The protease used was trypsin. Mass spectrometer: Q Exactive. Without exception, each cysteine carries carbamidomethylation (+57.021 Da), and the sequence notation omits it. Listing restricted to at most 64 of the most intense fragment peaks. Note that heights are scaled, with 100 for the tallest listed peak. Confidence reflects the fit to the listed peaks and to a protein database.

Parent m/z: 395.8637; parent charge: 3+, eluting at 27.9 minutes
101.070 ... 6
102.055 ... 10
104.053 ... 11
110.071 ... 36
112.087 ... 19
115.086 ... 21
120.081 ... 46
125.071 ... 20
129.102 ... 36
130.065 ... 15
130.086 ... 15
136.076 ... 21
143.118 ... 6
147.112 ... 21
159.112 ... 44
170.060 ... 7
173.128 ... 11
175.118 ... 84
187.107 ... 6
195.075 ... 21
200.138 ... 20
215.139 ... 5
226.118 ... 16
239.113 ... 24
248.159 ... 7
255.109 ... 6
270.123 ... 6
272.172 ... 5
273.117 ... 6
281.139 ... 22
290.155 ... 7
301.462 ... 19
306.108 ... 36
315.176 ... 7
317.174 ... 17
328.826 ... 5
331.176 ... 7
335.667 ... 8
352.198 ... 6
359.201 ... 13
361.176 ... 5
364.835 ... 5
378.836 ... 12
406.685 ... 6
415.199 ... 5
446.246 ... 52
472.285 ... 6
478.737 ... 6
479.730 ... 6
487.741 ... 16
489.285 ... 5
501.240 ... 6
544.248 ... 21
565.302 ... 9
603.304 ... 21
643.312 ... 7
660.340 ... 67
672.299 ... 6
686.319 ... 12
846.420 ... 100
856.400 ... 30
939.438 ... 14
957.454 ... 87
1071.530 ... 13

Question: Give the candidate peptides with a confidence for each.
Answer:
#1 NPQWVDRDR | 99%

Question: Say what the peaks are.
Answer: y6 (846.42) | y7-17 (957.45) | y1 (175.12) | y5 (660.34) | y3 (446.25) | y4^2+ (281.14) | b2-17 (195.08) | y4-17 (544.25) | R-17 immonium (112.09) | y7^2+ (487.74) | internal PQ (226.12) | y8 (1071.53) | y5-17 (643.31) | Q immonium (101.07) | y2-17 (273.12) | y7-18^2+ (478.74) | y6-17^2+ (415.20)

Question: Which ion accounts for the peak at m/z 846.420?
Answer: You are looking at y6 at m/z 846.420, which corresponds to the last 6 residues (WVDRDR), charge 1+.

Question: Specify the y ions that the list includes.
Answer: y1, y3, y4, y5, y6, y7 and y8.

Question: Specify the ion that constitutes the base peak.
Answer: Assignment for m/z 846.420: y6, i.e. the last 6 residues (WVDRDR), charge 1+.

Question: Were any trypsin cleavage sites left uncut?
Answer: The peptide has 1, after R7.